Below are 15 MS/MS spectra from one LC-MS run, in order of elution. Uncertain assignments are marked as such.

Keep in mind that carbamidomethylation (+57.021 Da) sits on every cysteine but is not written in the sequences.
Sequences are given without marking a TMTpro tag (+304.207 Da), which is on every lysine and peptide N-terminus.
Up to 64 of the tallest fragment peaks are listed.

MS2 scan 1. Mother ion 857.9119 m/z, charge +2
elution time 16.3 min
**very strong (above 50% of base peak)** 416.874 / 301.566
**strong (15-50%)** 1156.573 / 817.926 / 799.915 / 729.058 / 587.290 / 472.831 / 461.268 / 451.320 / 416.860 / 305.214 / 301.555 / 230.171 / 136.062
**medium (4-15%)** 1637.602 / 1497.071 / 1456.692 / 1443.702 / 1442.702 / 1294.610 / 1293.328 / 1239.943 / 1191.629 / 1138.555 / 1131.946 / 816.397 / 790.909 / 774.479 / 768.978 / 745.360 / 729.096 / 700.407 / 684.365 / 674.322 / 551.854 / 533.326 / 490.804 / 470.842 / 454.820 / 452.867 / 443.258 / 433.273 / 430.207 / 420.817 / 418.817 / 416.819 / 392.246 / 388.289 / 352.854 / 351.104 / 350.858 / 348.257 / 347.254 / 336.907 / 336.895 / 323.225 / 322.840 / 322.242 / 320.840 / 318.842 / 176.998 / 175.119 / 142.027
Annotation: 175.119 = y1 | 587.290 = y7 | 674.322 = y8 | 745.360 = y9 | 816.397 = y10 | 1156.573 = y14 | 392.246 = b1 | 1138.555 = y14-H2O | 461.268 = b2-H3PO4 | 1294.610 = b11-H2O | 305.214 = intact tag
Putative IDs:
1) SS(ph)PGSVAASPSGGGGR	highly likely, 90%
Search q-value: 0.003

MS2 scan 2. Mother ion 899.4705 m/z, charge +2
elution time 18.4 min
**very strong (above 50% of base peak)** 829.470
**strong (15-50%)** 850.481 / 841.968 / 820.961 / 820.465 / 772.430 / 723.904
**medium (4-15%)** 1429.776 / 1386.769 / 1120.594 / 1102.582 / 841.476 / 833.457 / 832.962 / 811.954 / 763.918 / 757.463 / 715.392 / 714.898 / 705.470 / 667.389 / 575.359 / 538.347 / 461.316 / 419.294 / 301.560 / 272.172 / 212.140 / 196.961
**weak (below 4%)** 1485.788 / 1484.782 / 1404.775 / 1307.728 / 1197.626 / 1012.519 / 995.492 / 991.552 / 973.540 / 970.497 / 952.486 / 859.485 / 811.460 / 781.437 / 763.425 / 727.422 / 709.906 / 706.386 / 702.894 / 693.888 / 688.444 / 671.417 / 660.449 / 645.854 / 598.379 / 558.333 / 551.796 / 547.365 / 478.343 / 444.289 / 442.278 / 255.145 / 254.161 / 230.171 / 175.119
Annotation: 175.119 = y1 | 272.172 = y2 | 598.379 = y5 | 727.422 = y6 | 461.316 = b1 | 575.359 = b2 | 688.444 = b3 | 254.161 = y2-H2O | 255.145 = y2-NH3 | 1012.519 = y9-H3PO4 | 558.333 = b2-NH3 | 671.417 = b3-NH3 | 757.463 = b4-H3PO4 | 973.540 = b6-H3PO4 | 1102.582 = b7-H3PO4 | 551.796 = b7-H3PO4²⁺ | 714.898 = b10-H3PO4²⁺ | 763.425 = b11-H3PO4²⁺ | 547.365 = a2 | 660.449 = a3 | 850.481 = prec-H3PO4²⁺
Putative IDs:
1) RNLS(ph)SEEVARPR	more likely than not, 70%
2) RNLSS(ph)EEVARPR	less likely, 25%
Too few site-determining ions to place the modification firmly.

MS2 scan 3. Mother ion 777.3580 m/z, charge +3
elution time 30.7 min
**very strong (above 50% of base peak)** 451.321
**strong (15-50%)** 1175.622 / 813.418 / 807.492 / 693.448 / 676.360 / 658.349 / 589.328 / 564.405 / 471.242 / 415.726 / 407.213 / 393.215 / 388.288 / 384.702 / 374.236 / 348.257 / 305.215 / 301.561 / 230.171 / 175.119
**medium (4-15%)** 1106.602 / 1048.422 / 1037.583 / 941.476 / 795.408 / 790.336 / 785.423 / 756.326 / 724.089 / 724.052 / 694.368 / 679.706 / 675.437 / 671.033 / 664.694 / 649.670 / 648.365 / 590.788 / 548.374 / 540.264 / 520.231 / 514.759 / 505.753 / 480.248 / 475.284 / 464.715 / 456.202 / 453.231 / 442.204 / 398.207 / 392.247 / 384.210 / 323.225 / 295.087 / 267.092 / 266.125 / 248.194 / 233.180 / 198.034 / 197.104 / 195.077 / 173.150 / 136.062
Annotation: 451.321 = y1 | 564.405 = y2 | 693.448 = y3 | 807.492 = y4 | 1037.583 = y6 | 392.247 = b1 | 456.202 = b5²⁺ | 520.231 = b6²⁺ | 675.437 = y3-H2O | 1106.602 = y7-H3PO4 | 475.284 = b2-H3PO4 | 589.328 = b3-H3PO4 | 676.360 = b4-H3PO4 | 756.326 = b4-H2O | 813.418 = b5-H3PO4 | 407.213 = b5-H3PO4²⁺ | 941.476 = b6-H3PO4 | 471.242 = b6-H3PO4²⁺ | 514.759 = b7-H3PO4²⁺ | 266.125 = internal-HQ | 305.215 = intact tag
Putative IDs:
1) ST(ph)NSHQSS(ph)TENELK	about even, 50%
2) S(ph)TNSHQSS(ph)TENELK	less likely, 30%
3) STNS(ph)HQSS(ph)TENELK	less likely, 10%
Too few site-determining ions to place the modification firmly.

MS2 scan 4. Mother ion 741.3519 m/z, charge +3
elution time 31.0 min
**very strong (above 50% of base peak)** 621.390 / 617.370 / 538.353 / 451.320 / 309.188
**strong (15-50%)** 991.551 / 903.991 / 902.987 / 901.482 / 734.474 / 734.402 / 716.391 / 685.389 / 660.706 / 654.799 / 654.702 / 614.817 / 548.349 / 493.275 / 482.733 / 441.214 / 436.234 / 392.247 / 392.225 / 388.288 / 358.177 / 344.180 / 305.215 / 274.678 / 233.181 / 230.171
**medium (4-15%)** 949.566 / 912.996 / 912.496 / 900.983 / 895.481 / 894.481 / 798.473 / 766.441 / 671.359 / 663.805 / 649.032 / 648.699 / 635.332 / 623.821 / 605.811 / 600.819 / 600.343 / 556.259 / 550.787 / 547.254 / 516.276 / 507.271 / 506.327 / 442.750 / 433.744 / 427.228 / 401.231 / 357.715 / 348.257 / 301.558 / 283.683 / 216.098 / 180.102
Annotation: 451.320 = y1 | 538.353 = y2 | 685.389 = y3 | 798.473 = y4 | 392.247 = b1 | 548.349 = b2 | 274.678 = b2²⁺ | 358.177 = b3²⁺ | 621.390 = y3-CH4SO | 734.474 = y4-CH4SO | 949.566 = y6-CH4SO | 617.370 = b3-H3PO4 | 309.188 = b3-H3PO4²⁺ | 357.715 = b4-H3PO4²⁺ | 441.214 = b5-H3PO4²⁺ | 556.259 = b7-H3PO4²⁺ | 663.805 = b9-H3PO4²⁺ | 305.215 = intact tag
Putative IDs:
1) SRS(ph)PS(ph)TESQLM(ox)SK	about even, 45%
2) SRS(ph)PSTES(ph)QLM(ox)SK	less likely, 35%
3) SRS(ph)PST(ph)ESQLM(ox)SK	less likely, 20%
Too few site-determining ions to place the modification firmly.

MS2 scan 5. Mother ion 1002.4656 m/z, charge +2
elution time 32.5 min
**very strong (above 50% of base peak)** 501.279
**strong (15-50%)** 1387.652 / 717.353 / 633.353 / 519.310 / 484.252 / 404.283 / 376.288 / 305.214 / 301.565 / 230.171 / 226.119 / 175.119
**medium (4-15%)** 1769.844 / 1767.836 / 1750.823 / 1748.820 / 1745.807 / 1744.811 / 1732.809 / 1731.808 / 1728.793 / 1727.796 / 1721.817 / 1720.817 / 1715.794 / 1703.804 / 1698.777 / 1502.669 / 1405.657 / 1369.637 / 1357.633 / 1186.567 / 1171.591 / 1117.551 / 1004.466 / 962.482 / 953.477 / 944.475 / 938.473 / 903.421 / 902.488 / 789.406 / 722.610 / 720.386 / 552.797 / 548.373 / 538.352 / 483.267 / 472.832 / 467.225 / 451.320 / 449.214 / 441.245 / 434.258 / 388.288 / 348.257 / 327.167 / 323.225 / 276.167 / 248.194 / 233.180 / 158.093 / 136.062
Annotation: 175.119 = y1 | 276.167 = y2 | 501.279 = y4 | 717.353 = y6 | 903.421 = y8 | 1004.466 = y9 | 1117.551 = y10 | 404.283 = b1 | 519.310 = b2 | 633.353 = b3 | 720.386 = b4 | 158.093 = y1-NH3 | 483.267 = y4-H2O | 484.252 = y4-NH3 | 1186.567 = y11-H3PO4 | 1387.652 = y13-H3PO4 | 1502.669 = y14-H3PO4 | 789.406 = b5-H3PO4 | 902.488 = b6-H3PO4 | 376.288 = a1 | 953.477 = prec-H3PO4²⁺ | 226.119 = internal-PQ | 327.167 = internal-PQT | 305.214 = intact tag
Putative IDs:
1) VDNSS(ph)LTGESEPQTR	almost certain, 99%
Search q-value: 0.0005

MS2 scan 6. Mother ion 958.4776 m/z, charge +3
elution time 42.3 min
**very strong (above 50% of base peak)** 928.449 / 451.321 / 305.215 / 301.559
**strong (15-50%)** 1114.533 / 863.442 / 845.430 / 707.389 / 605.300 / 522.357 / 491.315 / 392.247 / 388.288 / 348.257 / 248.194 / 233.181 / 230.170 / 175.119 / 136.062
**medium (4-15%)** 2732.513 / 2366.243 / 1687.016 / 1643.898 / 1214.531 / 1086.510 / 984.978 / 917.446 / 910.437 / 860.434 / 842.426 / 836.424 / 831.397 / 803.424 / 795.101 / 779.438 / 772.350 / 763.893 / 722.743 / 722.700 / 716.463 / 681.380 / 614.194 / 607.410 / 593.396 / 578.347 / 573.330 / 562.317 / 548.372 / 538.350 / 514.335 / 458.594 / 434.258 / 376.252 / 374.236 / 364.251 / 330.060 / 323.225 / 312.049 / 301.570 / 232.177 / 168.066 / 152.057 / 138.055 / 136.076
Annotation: 175.119 = y1 | 605.300 = y7 | 831.397 = y9 | 928.449 = y10 | 1643.898 = y14 | 392.247 = b1 | 491.315 = b2 | 578.347 = b3 | 707.389 = b4 | 910.437 = y10-H2O | 863.442 = b6-H3PO4 | 364.251 = a1 | 716.463 = internal-SPVK | 305.215 = intact tag
Putative IDs:
1) SVSESS(ph)PGDSPVKPPEGSSGAAR	about even, 60%
2) SVSES(ph)SPGDSPVKPPEGSSGAAR	less likely, 25%
Too few site-determining ions to place the modification firmly.

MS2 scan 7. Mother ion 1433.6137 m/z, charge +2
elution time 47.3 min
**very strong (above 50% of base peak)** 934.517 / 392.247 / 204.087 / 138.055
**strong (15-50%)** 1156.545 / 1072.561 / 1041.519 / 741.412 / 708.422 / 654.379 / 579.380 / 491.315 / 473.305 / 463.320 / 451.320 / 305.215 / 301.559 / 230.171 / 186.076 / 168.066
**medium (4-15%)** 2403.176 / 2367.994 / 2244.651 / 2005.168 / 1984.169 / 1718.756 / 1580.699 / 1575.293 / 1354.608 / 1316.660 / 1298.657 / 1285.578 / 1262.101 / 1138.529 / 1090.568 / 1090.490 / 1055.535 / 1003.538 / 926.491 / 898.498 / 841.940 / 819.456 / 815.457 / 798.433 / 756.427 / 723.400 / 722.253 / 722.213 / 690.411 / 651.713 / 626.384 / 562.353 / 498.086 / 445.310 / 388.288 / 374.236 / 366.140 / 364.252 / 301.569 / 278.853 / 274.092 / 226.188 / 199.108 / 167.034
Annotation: 451.320 = y1 | 579.380 = y2 | 708.422 = y3 | 934.517 = y5 | 392.247 = b1 | 491.315 = b2 | 654.379 = b3 | 741.412 = b4 | 798.433 = b5 | 926.491 = b6 | 1041.519 = b7 | 1156.545 = b8 | 1285.578 = b9 | 562.353 = y2-NH3 | 690.411 = y3-H2O | 819.456 = y4-H2O | 1003.538 = y6-H3PO4 | 1090.568 = y7-H3PO4 | 1316.660 = y9-H3PO4 | 473.305 = b2-H2O | 723.400 = b4-H2O | 1138.529 = b8-H2O | 1354.608 = b10-H3PO4 | 1580.699 = b12-H3PO4 | 364.252 = a1 | 463.320 = a2 | 626.384 = a3 | 898.498 = a6 | 305.215 = intact tag
Putative IDs:
1) SVYSGQDDES(ph)PESS(ph)PEEQK	highly likely, 95%

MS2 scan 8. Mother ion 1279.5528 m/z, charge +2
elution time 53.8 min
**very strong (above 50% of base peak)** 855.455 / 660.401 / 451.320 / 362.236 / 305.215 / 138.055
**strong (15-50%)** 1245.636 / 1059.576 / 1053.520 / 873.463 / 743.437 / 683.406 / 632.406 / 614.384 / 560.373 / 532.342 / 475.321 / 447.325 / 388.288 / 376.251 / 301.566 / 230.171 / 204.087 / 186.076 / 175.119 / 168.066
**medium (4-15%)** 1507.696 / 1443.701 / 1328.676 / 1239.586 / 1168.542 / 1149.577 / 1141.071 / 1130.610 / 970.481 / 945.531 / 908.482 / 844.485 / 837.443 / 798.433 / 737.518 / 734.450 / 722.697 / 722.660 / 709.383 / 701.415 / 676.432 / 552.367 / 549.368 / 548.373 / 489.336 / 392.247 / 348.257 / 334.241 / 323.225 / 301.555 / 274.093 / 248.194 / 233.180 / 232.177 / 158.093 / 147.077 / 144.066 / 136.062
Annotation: 451.320 = y1 | 614.384 = y2 | 362.236 = b1 | 475.321 = b2 | 532.342 = b3 | 660.401 = b4 | 908.482 = b6 | 683.406 = y3-H3PO4 | 798.433 = y4-H3PO4 | 855.455 = y5-H3PO4 | 970.481 = y6-H3PO4 | 743.437 = b5-CH4SO | 844.485 = b6-CH4SO | 1507.696 = b12-H3PO4 | 334.241 = a1 | 447.325 = a2 | 632.406 = a4 | 305.215 = intact tag
Putative IDs:
1) GLGQM(ox)TT(ph)NADTDGDS(ph)YK	more likely than not, 65%
2) GLGQM(ox)TTNADT(ph)DGDS(ph)YK	less likely, 25%
3) GLGQM(ox)T(ph)TNADTDGDS(ph)YK	less likely, 10%
Too few site-determining ions to place the modification firmly.

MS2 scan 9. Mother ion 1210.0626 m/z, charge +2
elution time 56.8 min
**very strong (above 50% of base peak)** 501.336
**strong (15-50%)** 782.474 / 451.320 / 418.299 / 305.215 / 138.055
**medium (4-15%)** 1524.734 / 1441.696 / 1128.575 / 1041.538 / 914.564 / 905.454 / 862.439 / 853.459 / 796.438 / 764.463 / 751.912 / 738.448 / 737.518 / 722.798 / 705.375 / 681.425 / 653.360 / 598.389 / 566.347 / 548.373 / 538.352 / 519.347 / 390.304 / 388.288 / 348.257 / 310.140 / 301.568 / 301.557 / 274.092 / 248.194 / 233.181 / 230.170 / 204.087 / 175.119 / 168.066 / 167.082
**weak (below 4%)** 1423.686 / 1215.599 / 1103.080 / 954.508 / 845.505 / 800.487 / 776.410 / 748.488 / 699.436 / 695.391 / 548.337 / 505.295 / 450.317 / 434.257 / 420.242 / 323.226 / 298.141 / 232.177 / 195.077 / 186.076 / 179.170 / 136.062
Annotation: 451.320 = y1 | 566.347 = y2 | 695.391 = y3 | 796.438 = y4 | 853.459 = y5 | 954.508 = y6 | 1041.538 = y7 | 1128.575 = y8 | 1215.599 = y9 | 1441.696 = y11 | 418.299 = b1 | 548.337 = y2-H2O | 1423.686 = y11-H2O | 1524.734 = y12-H3PO4 | 501.336 = b2-H3PO4 | 598.389 = b3-H3PO4 | 699.436 = b4-H3PO4 | 390.304 = a1 | 305.215 = intact tag
Putative IDs:
1) LT(ph)PTT(ph)PESSSTGTEDK	more likely than not, 70%
2) LTPT(ph)T(ph)PESSSTGTEDK	less likely, 25%
Too few site-determining ions to place the modification firmly.

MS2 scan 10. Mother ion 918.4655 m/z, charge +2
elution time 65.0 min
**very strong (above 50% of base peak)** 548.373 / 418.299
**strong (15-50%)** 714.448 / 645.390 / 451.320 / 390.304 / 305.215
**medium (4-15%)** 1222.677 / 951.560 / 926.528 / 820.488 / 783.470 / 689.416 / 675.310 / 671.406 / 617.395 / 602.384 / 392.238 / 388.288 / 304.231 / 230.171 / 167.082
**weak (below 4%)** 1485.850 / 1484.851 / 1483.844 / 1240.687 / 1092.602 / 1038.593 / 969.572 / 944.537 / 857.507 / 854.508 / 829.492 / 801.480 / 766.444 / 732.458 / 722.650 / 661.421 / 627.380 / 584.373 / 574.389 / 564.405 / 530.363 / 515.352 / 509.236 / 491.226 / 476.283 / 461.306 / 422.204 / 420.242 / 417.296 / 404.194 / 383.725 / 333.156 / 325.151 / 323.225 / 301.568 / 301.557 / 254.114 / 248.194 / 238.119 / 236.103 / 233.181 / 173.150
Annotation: 451.320 = y1 | 548.373 = y2 | 418.299 = b1 | 515.352 = b2 | 602.384 = b3 | 689.416 = b4 | 857.507 = b6 | 530.363 = y2-H2O | 617.395 = y3-H3PO4 | 714.448 = y4-H3PO4 | 584.373 = b3-H2O | 671.406 = b4-H2O | 926.528 = b7-H3PO4 | 390.304 = a1 | 574.389 = a3 | 661.421 = a4 | 305.215 = intact tag
Putative IDs:
1) LPSSPAS(ph)PS(ph)PK	more likely than not, 75%
2) LPSS(ph)PASPS(ph)PK	less likely, 25%
Too few site-determining ions to place the modification firmly.

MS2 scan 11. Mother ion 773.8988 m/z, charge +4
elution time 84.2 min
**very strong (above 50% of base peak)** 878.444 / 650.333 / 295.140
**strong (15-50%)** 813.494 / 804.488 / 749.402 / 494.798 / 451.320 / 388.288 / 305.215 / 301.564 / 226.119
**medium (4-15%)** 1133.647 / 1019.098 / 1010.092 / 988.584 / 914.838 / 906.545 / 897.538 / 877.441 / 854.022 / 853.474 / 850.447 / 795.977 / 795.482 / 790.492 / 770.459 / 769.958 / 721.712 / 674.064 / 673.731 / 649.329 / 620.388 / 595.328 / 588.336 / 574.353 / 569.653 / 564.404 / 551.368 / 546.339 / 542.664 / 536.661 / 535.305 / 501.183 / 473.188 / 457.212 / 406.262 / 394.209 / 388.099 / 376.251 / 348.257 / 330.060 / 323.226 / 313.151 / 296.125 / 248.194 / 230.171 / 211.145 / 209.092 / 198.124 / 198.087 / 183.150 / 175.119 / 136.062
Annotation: 451.320 = y1 | 406.262 = b1 | 535.305 = b2 | 650.333 = b3 | 749.402 = b4 | 878.444 = b5 | 988.584 = y6-H3PO4 | 494.798 = y6-H3PO4²⁺ | 853.474 = y12-H3PO4²⁺ | 850.447 = a5 | 295.140 = internal-PQS-H2O | 313.151 = internal-PQS | 473.188 = internal-EDVE | 551.368 = internal-PLLAR | 305.215 = intact tag
Putative IDs:
1) TEDVEPQSVPLLARS(ph)PS(ph)TNRK	less likely, 30%
2) TEDVEPQSVPLLARS(ph)PST(ph)NRK	less likely, 30%
3) TEDVEPQS(ph)VPLLARSPS(ph)TNRK	less likely, 15%
4) TEDVEPQS(ph)VPLLARSPST(ph)NRK	less likely, 15%
Too few site-determining ions to place the modification firmly.

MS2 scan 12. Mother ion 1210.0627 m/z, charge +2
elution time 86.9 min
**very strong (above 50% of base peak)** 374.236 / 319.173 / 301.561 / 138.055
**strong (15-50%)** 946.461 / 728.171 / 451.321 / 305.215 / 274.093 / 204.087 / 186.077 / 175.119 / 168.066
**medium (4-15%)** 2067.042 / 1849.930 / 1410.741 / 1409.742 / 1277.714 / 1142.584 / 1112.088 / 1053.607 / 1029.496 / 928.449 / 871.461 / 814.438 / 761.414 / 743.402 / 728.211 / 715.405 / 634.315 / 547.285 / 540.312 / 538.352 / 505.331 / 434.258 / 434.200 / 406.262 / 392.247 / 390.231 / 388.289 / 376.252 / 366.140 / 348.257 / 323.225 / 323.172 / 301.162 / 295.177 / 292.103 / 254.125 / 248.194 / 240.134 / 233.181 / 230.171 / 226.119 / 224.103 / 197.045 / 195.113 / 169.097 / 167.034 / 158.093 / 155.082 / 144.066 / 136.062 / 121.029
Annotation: 175.119 = y1 | 319.173 = y3 | 434.200 = y4 | 547.285 = y5 | 634.315 = y6 | 946.461 = y9 | 158.093 = y1-NH3 | 301.162 = y3-H2O | 928.449 = y9-H2O | 1029.496 = y10-H3PO4 | 1142.584 = y11-H3PO4 | 1409.742 = y14-H3PO4 | 1849.930 = y20-H3PO4 | 743.402 = b6-H3PO4 | 814.438 = b7-H3PO4 | 871.461 = b8-H3PO4 | 226.119 = internal-AGP | 305.215 = intact tag | 1410.741 = y14-H3PO4 13C
Putative IDs:
1) S(ph)PSGGAAGPLLT(ph)PSQSLDGSR	more likely than not, 75%
2) SPS(ph)GGAAGPLLT(ph)PSQSLDGSR	less likely, 20%
Too few site-determining ions to place the modification firmly.

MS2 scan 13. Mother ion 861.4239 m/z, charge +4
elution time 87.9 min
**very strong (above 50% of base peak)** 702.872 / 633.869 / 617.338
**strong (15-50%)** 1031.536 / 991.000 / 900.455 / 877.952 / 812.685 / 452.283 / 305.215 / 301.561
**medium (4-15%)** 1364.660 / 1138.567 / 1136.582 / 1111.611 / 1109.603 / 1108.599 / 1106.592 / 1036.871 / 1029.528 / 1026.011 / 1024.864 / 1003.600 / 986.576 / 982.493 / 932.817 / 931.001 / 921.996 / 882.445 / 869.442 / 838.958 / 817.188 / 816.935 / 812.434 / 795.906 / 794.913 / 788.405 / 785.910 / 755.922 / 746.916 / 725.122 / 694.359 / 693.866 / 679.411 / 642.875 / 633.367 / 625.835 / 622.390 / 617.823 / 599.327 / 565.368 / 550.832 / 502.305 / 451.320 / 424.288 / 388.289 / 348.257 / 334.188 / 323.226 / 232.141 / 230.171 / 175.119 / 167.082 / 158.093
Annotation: 175.119 = y1 | 232.141 = y2 | 617.338 = y6 | 900.455 = y9 | 625.835 = y12²⁺ | 702.872 = y14²⁺ | 452.283 = b1 | 565.368 = b2 | 622.390 = b3 | 679.411 = b4 | 1003.600 = b7 | 502.305 = b7²⁺ | 550.832 = b8²⁺ | 795.906 = b12²⁺ | 158.093 = y1-NH3 | 599.327 = y6-H2O | 882.445 = y9-H2O | 1136.582 = y11-NH3 | 693.866 = y14-H2O²⁺ | 694.359 = y14-NH3²⁺ | 785.910 = y16-H3PO4²⁺ | 877.952 = y18-H3PO4²⁺ | 991.000 = y20-H3PO4²⁺ | 986.576 = b7-NH3 | 633.869 = b10-H3PO4²⁺ | 746.916 = b12-H3PO4²⁺ | 838.958 = b14-H3PO4²⁺ | 424.288 = a1 | 305.215 = intact tag
Putative IDs:
1) FLGGPARPPS(ph)PEPSPS(ph)PGPPRPADSLANGR	highly likely, 90%
2) FLGGPARPPS(ph)PEPS(ph)PSPGPPRPADSLANGR	less likely, 5%
Too few site-determining ions to place the modification firmly.

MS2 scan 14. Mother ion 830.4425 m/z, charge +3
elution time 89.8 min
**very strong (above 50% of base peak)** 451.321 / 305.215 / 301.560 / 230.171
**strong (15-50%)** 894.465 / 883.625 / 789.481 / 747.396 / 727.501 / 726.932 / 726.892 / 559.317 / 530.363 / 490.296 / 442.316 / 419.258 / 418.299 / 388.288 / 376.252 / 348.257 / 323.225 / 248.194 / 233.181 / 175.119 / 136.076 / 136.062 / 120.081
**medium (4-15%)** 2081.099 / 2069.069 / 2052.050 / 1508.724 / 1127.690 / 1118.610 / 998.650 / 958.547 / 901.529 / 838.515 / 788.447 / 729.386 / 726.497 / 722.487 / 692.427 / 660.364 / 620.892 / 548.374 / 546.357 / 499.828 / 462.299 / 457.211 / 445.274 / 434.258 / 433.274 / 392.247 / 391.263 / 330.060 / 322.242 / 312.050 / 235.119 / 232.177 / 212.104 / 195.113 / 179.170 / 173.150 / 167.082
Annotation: 451.321 = y1 | 883.625 = y2 | 442.316 = y2²⁺ | 998.650 = y3 | 499.828 = y3²⁺ | 1127.690 = y4 | 620.892 = y5²⁺ | 419.258 = b1 | 490.296 = b2 | 559.317 = b3-H3PO4 | 660.364 = b4-H3PO4 | 747.396 = b5-H3PO4 | 894.465 = b6-H3PO4 | 1508.724 = b11-H3PO4 | 391.263 = a1 | 462.299 = a2 | 120.081 = Imm-F | 305.215 = intact tag
Putative IDs:
1) NAS(ph)TSFQELEDKK	more likely than not, 70%
2) NAST(ph)SFQELEDKK	less likely, 15%
3) NASTS(ph)FQELEDKK	less likely, 15%
Too few site-determining ions to place the modification firmly.

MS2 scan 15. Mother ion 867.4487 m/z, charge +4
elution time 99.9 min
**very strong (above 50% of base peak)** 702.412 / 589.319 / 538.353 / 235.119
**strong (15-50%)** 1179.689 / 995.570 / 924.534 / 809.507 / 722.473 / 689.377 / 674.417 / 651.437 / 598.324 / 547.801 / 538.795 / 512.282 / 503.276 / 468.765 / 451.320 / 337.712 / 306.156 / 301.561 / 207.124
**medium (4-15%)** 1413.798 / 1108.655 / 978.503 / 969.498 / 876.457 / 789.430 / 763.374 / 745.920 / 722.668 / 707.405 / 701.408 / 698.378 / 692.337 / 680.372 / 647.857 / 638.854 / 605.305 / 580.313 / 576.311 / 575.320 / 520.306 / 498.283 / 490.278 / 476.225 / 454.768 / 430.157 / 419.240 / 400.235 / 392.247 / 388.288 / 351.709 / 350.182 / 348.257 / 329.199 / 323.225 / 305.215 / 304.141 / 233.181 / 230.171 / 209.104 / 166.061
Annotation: 451.320 = y1 | 538.353 = y2 | 651.437 = y3 | 722.473 = y4 | 809.507 = y5 | 924.534 = y6 | 995.570 = y7 | 1108.655 = y8 | 1179.689 = y9 | 1413.798 = y11 | 707.405 = y11²⁺ | 392.247 = b1 | 520.306 = b2 | 763.374 = b19³⁺ | 503.276 = b2-NH3 | 702.412 = b4-H3PO4 | 468.765 = b6-H3PO4²⁺ | 512.282 = b7-H3PO4²⁺ | 547.801 = b8-H3PO4²⁺ | 598.324 = b9-H3PO4²⁺ | 647.857 = b10-H3PO4²⁺ | 698.378 = b11-H3PO4²⁺ | 978.503 = b17-H3PO4²⁺ | 207.124 = internal-PH-CO | 209.104 = internal-HA | 235.119 = internal-PH | 306.156 = internal-PHA | 419.240 = internal-PHAL | 490.278 = internal-PHALA | 605.305 = internal-PHALAD | 305.215 = intact tag
Putative IDs:
1) SQS(ph)LPHSATVTLSGTSDPHALADSALSK	almost certain, 99%

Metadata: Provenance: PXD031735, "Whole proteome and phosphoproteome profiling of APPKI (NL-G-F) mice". Organism(s): Mus musculus. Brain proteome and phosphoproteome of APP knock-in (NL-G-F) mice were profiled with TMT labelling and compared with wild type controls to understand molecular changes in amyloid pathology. Digestion enzyme: trypsin. For these measurements the instrument was Q Exactive HF and fragmentation was done by HCD.